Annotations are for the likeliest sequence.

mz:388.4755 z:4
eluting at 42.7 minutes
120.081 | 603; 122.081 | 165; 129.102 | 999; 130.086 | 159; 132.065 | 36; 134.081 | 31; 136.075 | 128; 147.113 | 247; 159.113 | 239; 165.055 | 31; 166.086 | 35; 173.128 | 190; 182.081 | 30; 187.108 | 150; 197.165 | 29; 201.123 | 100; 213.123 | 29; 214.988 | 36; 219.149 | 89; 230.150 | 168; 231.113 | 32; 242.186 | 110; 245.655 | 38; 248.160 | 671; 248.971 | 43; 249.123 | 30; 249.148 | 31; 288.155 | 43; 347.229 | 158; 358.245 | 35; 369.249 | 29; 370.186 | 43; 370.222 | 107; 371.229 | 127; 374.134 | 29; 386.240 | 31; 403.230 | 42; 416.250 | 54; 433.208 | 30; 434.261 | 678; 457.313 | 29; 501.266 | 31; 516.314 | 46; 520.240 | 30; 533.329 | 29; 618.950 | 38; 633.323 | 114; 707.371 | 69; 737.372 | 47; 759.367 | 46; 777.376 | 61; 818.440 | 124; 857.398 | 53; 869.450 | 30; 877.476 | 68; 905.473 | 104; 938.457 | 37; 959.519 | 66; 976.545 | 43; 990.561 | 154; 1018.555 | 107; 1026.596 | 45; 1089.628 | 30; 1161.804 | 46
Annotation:
F immonium: 120.08
y1-H2O: 129.10
y1-NH3: 130.09
y1: 147.11
int. VS-CO: 159.11
int. SL-CO: 173.13
int. VS: 187.11
int. SL: 201.12
y2-H2O: 230.15
b2: 242.19
y2: 248.16
int. SVT: 288.16
y3: 347.23
b3: 371.23
int. GKSL: 386.24
y4-H2O: 416.25
y4: 434.26
b4-NH3: 501.27
int. KEFD: 520.24
y5: 533.33
b5: 633.32
b7: 818.44
a8: 877.48
b8: 905.47
a9: 990.56
b9: 1018.56
Top candidate: LKEFDGKSLVSVTK
Match confidence: 0.99
Other possibilities: n/a
Neutral mass: 1549.873 Da
Order not fixed by the main ion series: L1-K2, F4-D5, G6-K7

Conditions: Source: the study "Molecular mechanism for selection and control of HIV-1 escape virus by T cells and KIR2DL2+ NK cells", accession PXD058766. Organisms in this study: Homo sapiens and Human immunodeficiency virus 1. Conditions of this sample: strain: CD4.221-C*12:02; material: B lymphoblastoid cells; treatment: HIV-1 NL4-3 PolV472A infection; genotype: virus Pol V472A mutant; time: 3 days post infection; extract: HLA class I peptides (W6/32 immunoprecipitation); fraction: even fraction pool. The peptides under study were measured in the absence of a protease digestion step. Instrument of acquisition: Q Exactive HF.